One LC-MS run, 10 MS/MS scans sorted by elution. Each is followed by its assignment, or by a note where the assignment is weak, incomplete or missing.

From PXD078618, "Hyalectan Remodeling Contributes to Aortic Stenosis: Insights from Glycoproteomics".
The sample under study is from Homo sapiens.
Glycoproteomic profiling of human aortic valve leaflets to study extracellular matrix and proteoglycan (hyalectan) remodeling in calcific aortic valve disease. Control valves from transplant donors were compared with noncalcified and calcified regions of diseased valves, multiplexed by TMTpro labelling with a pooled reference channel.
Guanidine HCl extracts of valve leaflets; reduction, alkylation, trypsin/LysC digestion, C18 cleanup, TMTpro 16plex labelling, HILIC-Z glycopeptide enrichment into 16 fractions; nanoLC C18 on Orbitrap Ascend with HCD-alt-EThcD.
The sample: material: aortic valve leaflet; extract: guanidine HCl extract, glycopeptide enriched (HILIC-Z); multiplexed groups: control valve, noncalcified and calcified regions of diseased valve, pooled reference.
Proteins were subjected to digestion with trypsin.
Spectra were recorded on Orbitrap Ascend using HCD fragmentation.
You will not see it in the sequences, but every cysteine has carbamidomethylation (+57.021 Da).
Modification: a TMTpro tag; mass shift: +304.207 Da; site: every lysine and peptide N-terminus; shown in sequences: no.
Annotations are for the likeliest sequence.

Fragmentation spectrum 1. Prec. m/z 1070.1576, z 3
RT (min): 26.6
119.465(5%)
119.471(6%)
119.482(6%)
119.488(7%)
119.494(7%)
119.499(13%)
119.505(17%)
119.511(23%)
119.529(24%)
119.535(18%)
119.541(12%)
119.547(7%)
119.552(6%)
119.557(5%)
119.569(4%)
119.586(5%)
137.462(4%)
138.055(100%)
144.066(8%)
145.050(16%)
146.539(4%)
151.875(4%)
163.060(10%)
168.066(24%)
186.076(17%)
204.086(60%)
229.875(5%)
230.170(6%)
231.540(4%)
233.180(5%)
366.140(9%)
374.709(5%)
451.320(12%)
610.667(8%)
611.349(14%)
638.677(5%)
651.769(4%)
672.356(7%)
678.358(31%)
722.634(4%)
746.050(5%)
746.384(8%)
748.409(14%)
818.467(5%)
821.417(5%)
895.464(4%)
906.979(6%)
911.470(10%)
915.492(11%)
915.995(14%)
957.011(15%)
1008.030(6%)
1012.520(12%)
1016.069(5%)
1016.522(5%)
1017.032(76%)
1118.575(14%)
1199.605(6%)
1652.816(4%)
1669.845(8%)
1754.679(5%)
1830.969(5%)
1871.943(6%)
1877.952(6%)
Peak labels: 451.320 (y1); 611.349 (y2); 748.409 (y3); 374.709 (y3++); 911.470 (y4); 1012.520 (y5); 818.467 (b5); 138.055 (oxonium HexNAc fragment); 144.066 (oxonium HexNAc fragment); 168.066 (oxonium HexNAc-2H2O); 186.076 (oxonium HexNAc-H2O); 204.086 (oxonium HexNAc); 366.140 (oxonium HexHexNAc); 610.667 (Y0+++); 678.358 (Y1+++); 746.050 (Y2+++); 915.492 (Y0++); 1017.032 (Y1++); 1118.575 (Y2++); 1199.605 (Y3++); 746.384 (Y2+++ 13C); 915.995 (Y0++ 13C)
Rank 1: ASQN(+1378.48)ITYHCK, strong, 90%

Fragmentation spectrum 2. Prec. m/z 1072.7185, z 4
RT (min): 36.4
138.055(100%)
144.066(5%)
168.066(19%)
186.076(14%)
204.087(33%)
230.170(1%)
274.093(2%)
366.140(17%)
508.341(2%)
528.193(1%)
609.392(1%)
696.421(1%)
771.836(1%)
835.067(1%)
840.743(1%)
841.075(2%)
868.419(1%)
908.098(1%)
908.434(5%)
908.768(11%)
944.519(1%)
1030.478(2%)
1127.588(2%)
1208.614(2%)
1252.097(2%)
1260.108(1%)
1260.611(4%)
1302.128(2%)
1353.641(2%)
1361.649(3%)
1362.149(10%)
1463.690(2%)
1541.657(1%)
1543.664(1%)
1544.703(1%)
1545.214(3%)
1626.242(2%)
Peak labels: 508.341 (y2); 609.392 (y3); 696.421 (y4); 1541.657 (b9); 138.055 (oxonium HexNAc fragment); 144.066 (oxonium HexNAc fragment); 168.066 (oxonium HexNAc-2H2O); 186.076 (oxonium HexNAc-H2O); 204.087 (oxonium HexNAc); 366.140 (oxonium HexHexNAc); 528.193 (oxonium Hex2HexNAc); 908.098 (Y1+++); 1260.108 (Y0++); 1361.649 (Y1++); 1260.611 (Y0++ 13C); 1362.149 (Y1++ 13C)
Rank 1: CIGRDECWCPANSTGK, glycosylated (about 1769 Da of glycan, composition uncertain), strong, 90%

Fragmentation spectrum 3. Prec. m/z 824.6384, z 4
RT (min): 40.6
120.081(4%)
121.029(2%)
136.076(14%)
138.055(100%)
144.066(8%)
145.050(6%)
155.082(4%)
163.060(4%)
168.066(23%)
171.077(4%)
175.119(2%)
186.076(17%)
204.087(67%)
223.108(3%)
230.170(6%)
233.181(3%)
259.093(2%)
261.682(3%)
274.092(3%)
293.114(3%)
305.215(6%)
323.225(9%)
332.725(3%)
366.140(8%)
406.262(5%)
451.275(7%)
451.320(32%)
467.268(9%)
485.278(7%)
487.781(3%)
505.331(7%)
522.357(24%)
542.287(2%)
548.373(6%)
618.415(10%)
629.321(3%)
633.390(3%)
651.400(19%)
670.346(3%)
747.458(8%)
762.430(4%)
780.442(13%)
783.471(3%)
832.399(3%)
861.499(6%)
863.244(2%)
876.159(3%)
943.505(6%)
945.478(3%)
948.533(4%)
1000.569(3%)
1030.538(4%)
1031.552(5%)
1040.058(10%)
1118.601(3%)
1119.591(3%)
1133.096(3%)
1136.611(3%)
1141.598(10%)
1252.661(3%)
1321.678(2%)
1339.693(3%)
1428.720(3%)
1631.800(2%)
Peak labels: 451.320 (y1); 522.357 (y2); 261.682 (y2++); 651.400 (y3); 780.442 (y4); 943.505 (y5); 1030.538 (y6); 406.262 (b1); 505.331 (b2); 618.415 (b3); 747.458 (b4); 861.499 (b5); 948.533 (b6); 1136.611 (b8); 1428.720 (b10); 633.390 (y3-H2O); 762.430 (y4-H2O); 1118.601 (b8-H2O); 1119.591 (b8-NH3); 138.055 (oxonium HexNAc fragment); 144.066 (oxonium HexNAc fragment); 168.066 (oxonium HexNAc-2H2O); 186.076 (oxonium HexNAc-H2O); 204.087 (oxonium HexNAc); 366.140 (oxonium HexHexNAc); 1040.058 (Y0++); 1141.598 (Y1++); 259.093 (int EE); 293.114 (int YE); 136.076 (immonium Y); 305.215 (intact tag)
Rank 1: TVLENSTSYEEAK plus an N-glycan near 1216 Da; its composition is open, strong, 90%

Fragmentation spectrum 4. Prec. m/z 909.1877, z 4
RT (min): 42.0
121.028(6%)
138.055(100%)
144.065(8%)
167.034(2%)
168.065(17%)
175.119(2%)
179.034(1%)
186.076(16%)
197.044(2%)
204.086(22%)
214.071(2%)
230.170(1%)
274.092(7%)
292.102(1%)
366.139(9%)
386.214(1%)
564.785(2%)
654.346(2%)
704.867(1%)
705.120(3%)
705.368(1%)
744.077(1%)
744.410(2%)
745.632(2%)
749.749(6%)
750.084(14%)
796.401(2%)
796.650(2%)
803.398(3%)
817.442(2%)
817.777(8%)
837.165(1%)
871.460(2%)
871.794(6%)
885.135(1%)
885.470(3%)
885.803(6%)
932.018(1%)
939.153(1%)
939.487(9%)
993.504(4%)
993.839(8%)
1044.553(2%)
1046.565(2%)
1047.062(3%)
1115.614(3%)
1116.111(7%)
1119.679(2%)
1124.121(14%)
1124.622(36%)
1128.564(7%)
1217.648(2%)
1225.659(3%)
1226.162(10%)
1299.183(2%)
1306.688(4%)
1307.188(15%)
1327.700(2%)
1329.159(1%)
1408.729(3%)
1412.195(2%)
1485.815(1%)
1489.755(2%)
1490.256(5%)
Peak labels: nothing assigned
Rank 1: no peptide assigned

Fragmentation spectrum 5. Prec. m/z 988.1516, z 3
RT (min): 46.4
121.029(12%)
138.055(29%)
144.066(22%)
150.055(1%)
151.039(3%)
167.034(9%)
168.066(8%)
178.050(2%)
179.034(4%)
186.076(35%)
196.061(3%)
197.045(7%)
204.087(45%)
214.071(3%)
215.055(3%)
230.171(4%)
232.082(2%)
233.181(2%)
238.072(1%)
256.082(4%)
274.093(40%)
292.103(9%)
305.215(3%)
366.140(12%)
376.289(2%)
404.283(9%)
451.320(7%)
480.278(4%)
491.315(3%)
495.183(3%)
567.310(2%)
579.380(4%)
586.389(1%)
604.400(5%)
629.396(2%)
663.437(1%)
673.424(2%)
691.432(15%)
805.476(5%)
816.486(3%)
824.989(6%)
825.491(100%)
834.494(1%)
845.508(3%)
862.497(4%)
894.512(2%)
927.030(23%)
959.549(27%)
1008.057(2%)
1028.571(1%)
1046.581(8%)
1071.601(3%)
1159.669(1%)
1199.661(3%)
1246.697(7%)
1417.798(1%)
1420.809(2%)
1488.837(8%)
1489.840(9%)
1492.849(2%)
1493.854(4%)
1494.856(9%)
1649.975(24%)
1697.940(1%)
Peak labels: 451.320 (y1); 579.380 (y2); 805.476 (y4); 862.497 (y5); 959.549 (y6); 480.278 (y6++); 1046.581 (y7); 1159.669 (y8); 1246.697 (y9); 404.283 (b1); 491.315 (b2); 604.400 (b3); 691.432 (b4); 845.508 (b6); 1071.601 (b8); 1199.661 (b9); 1028.571 (y7-H2O); 586.389 (b3-H2O); 673.424 (b4-H2O); 376.289 (a1); 663.437 (a4); 138.055 (oxonium HexNAc fragment); 144.066 (oxonium HexNAc fragment); 168.066 (oxonium HexNAc-2H2O); 186.076 (oxonium HexNAc-H2O); 204.087 (oxonium HexNAc); 274.093 (oxonium NeuAc-H2O); 292.103 (oxonium NeuAc); 366.140 (oxonium HexHexNAc); 825.491 (Y0++); 927.030 (Y1++); 1649.975 (Y0); 305.215 (intact tag)
Rank 1: VSLSPGPEQK plus O-linked sugar of composition HexNAc2Hex2NeuAc2 (+1312.455 Da), site not determined, strong, 90%

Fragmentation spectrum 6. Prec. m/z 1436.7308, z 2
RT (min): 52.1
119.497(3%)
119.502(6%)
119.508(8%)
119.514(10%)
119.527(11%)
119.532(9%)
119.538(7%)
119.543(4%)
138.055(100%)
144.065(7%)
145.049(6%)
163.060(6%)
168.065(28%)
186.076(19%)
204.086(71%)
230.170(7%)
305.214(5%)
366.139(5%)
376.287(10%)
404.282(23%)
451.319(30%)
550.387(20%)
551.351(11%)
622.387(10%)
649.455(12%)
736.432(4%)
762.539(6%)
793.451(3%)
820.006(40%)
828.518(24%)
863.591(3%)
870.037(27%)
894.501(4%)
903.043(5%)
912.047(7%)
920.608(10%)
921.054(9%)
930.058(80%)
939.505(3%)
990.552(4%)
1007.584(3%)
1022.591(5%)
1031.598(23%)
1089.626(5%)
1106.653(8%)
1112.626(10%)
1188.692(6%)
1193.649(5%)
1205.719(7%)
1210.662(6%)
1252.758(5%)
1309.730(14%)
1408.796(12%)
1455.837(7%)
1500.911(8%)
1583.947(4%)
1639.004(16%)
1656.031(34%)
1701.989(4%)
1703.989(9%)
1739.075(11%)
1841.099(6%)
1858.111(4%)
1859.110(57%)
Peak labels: 451.319 (y1); 550.387 (y2); 649.455 (y3); 762.539 (y4); 863.591 (y5); 920.608 (y6); 1252.758 (y9); 404.282 (b1); 551.351 (b2); 622.387 (b3); 736.432 (b4); 793.451 (b5); 894.501 (b6); 1007.584 (b7); 1106.653 (b8); 1205.719 (b9); 990.552 (b7-NH3); 1089.626 (b8-NH3); 1188.692 (b9-NH3); 376.287 (a1); 138.055 (oxonium HexNAc fragment); 144.065 (oxonium HexNAc fragment); 168.065 (oxonium HexNAc-2H2O); 186.076 (oxonium HexNAc-H2O); 204.086 (oxonium HexNAc); 366.139 (oxonium HexHexNAc); 828.518 (Y0++); 930.058 (Y1++); 1031.598 (Y2++); 1112.626 (Y3++); 1193.649 (Y4++); 1656.031 (Y0); 1859.110 (Y1); 305.214 (intact tag)
Rank 1: VFAN(+1216.42)GTLVVK, strong, 90%

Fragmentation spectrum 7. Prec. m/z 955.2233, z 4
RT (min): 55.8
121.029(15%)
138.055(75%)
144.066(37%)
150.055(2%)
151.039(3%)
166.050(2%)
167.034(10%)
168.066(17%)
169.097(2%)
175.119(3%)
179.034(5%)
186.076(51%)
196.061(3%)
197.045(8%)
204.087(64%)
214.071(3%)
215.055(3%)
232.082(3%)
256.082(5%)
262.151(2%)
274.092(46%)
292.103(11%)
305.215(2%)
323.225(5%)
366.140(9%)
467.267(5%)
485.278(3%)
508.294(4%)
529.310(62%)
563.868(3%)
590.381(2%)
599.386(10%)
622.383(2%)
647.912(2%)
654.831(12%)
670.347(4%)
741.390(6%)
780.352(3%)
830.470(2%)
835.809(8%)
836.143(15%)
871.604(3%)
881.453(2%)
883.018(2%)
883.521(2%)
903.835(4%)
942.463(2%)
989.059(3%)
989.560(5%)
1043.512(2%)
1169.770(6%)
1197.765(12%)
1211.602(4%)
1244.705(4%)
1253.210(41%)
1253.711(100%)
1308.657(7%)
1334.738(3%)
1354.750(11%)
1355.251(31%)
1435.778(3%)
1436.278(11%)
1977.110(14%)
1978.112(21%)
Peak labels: 175.119 (y1); 262.151 (y2); 529.310 (y5); 741.390 (y7); 942.463 (y9); 1043.512 (y10); 1211.602 (y12); 1308.657 (y13); 654.831 (y13++); 323.225 (b3++); 871.604 (b5); 563.868 (b8++); 1197.765 (b9); 599.386 (b9++); 647.912 (b10++); 883.018 (b15++); 1977.110 (b17); 989.059 (b17++); 590.381 (b9-H2O++); 1169.770 (a9); 138.055 (oxonium HexNAc fragment); 144.066 (oxonium HexNAc fragment); 168.066 (oxonium HexNAc-2H2O); 186.076 (oxonium HexNAc-H2O); 204.087 (oxonium HexNAc); 274.092 (oxonium NeuAc-H2O); 292.103 (oxonium NeuAc); 366.140 (oxonium HexHexNAc); 835.809 (Y0+++); 1253.210 (Y0++); 1354.750 (Y1++); 169.097 (int PA); 305.215 (intact tag); 836.143 (Y0+++ 13C); 883.521 (b15++ 13C); 989.560 (b17++ 13C); 1253.711 (Y0++ 13C); 1355.251 (Y1++ 13C); 1978.112 (b17 13C)
Rank 1: RLAILPASAPPATSNPDPAVSR with O-linked sugar of composition HexNAc2Hex2NeuAc2 (+1312.455 Da); the site is not settled, strong, 90%

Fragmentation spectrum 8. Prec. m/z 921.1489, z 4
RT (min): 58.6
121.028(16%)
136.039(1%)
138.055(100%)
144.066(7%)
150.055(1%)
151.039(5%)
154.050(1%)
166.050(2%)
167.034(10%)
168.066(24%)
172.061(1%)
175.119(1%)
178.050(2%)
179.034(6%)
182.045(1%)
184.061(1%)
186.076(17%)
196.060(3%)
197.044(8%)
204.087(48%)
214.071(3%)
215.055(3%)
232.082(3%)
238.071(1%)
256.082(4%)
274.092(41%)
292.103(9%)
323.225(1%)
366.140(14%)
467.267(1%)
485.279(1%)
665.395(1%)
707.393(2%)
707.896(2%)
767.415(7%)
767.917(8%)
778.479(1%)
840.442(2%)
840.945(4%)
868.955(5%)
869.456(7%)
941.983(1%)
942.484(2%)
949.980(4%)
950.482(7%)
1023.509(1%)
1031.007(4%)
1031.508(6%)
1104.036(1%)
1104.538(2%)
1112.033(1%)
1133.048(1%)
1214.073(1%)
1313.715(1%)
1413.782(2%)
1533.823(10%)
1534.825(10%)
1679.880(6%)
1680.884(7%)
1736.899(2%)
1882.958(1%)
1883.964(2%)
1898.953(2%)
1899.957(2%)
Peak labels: 175.119 (y1); 665.395 (b3); 778.479 (b4); 138.055 (oxonium HexNAc fragment); 144.066 (oxonium HexNAc fragment); 168.066 (oxonium HexNAc-2H2O); 186.076 (oxonium HexNAc-H2O); 204.087 (oxonium HexNAc); 274.092 (oxonium NeuAc-H2O); 292.103 (oxonium NeuAc); 366.140 (oxonium HexHexNAc); 767.415 (Y1++); 840.442 (Y1+Fuc++); 868.955 (Y2++); 941.983 (Y2+Fuc++); 949.980 (Y3++); 1031.007 (Y4++); 1112.033 (Y5++); 1533.823 (Y1); 1679.880 (Y1+Fuc); 1736.899 (Y2); 1882.958 (Y2+Fuc); 1898.953 (Y3); 767.917 (Y1++ 13C); 840.945 (Y1+Fuc++ 13C); 869.456 (Y2++ 13C); 942.484 (Y2+Fuc++ 13C); 950.482 (Y3++ 13C); 1031.508 (Y4++ 13C); 1534.825 (Y1 13C); 1680.884 (Y1+Fuc 13C); 1883.964 (Y2+Fuc 13C); 1899.957 (Y3 13C)
Rank 1: NFVITYN(+2350.83)R, strong, 90%

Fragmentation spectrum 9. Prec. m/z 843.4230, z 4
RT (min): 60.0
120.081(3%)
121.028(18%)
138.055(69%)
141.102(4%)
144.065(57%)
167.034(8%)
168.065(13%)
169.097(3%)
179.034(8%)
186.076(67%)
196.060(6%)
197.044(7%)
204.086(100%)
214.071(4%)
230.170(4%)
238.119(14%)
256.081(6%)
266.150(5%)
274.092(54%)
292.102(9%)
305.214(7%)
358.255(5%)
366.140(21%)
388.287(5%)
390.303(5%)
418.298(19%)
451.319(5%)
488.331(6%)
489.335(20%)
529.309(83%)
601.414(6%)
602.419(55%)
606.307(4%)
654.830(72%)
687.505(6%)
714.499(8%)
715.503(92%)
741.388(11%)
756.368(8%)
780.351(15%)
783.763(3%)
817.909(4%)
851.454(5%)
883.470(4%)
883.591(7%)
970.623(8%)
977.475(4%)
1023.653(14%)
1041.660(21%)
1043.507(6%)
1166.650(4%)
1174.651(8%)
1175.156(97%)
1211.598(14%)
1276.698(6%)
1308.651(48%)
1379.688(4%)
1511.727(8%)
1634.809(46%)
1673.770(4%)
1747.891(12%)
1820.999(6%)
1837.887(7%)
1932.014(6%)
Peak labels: 529.309 (y5); 741.388 (y7); 1043.507 (y10); 1211.598 (y12); 606.307 (y12++); 1308.651 (y13); 654.830 (y13++); 1379.688 (y14); 1634.809 (y17); 817.909 (y17++); 1747.891 (y18); 1932.014 (y20); 418.298 (b1); 489.335 (b2); 602.419 (b3); 715.503 (b4); 883.591 (b6); 970.623 (b7); 1041.660 (b8); 1820.999 (b16); 1023.653 (b8-H2O); 390.303 (a1); 687.505 (a4); 138.055 (oxonium HexNAc fragment); 144.065 (oxonium HexNAc fragment); 168.065 (oxonium HexNAc-2H2O); 186.076 (oxonium HexNAc-H2O); 204.086 (oxonium HexNAc); 274.092 (oxonium NeuAc-H2O); 292.102 (oxonium NeuAc); 366.140 (oxonium HexHexNAc); 1175.156 (Y0++); 1276.698 (Y1++); 141.102 (int PA-CO); 169.097 (int PA); 266.150 (int APP); 305.214 (intact tag)
Rank 1: LAILPASAPPATSNPDPAVSR with O-linked sugar of composition HexNAc2Hex2NeuAc1 (+1021.360 Da) (unlocalised), strong, 90%

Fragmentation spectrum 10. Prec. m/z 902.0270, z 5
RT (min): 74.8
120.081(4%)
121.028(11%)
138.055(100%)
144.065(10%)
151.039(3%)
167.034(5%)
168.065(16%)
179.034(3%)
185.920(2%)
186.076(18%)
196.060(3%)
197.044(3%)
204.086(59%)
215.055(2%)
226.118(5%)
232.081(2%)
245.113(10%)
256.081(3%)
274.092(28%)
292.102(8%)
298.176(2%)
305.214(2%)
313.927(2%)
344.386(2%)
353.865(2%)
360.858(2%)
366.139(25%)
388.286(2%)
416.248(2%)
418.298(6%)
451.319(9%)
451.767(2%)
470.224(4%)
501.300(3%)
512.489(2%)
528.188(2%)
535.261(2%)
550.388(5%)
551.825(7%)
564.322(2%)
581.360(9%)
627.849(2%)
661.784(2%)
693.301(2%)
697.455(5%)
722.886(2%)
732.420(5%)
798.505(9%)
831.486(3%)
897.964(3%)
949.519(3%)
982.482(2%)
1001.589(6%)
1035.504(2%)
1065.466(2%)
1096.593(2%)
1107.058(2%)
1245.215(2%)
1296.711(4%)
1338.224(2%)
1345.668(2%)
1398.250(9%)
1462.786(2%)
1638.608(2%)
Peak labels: 451.319 (y1); 550.388 (y2); 697.455 (y3); 798.505 (y4); 418.298 (b1); 581.360 (b2); 1096.593 (b7); 138.055 (oxonium HexNAc fragment); 144.065 (oxonium HexNAc fragment); 168.065 (oxonium HexNAc-2H2O); 186.076 (oxonium HexNAc-H2O); 204.086 (oxonium HexNAc); 274.092 (oxonium NeuAc-H2O); 292.102 (oxonium NeuAc); 366.139 (oxonium HexHexNAc); 528.188 (oxonium Hex2HexNAc); 1296.711 (Y0++); 1398.250 (Y1++); 120.081 (immonium F); 305.214 (intact tag)
Rank 1: IYPGVDFGGEELN(+1913.68)VTFVK, strong, 90%